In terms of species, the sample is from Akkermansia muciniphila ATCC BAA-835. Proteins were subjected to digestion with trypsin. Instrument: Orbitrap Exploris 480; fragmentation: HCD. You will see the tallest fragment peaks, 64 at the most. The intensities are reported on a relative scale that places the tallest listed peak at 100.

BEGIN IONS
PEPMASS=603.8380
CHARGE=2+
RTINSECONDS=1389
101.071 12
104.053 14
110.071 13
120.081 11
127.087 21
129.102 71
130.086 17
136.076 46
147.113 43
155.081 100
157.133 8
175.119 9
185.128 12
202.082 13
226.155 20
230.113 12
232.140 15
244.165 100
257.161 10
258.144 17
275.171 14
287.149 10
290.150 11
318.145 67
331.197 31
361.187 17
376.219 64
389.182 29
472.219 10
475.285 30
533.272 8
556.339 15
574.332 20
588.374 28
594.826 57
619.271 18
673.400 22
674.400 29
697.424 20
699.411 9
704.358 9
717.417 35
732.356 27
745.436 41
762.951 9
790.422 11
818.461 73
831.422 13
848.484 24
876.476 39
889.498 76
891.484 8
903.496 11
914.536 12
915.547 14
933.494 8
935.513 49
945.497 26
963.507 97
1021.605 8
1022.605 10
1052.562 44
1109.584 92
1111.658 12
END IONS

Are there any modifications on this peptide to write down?
No, none.

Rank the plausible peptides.
FRITGVAMSPK [high, 99%]

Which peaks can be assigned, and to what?
147.113: y1; 244.165: y2; 331.197: y3; 533.272: y5; 903.496: y9; 674.400: b6; 745.436: b7; 876.476: b8; 963.507: b9; 129.102: y1-18; 130.086: y1-17; 226.155: y2-18; 287.149: b2-17; 945.497: b9-18; 848.484: a8; 935.513: a9; 594.826: p-18(2+); 258.144: int TGV; 389.182: int VAMS; 104.053: M immonium; 120.081: F immonium
Likely also present: ALVKGEVPVGAIVVKDGR, charge 3, m/z 603.03; its peaks: 175.119: y1; 185.128: b2; 232.140: y2; 574.332: y5; 673.400: y6; 697.424: b7; 914.536: y9; 1021.605: b11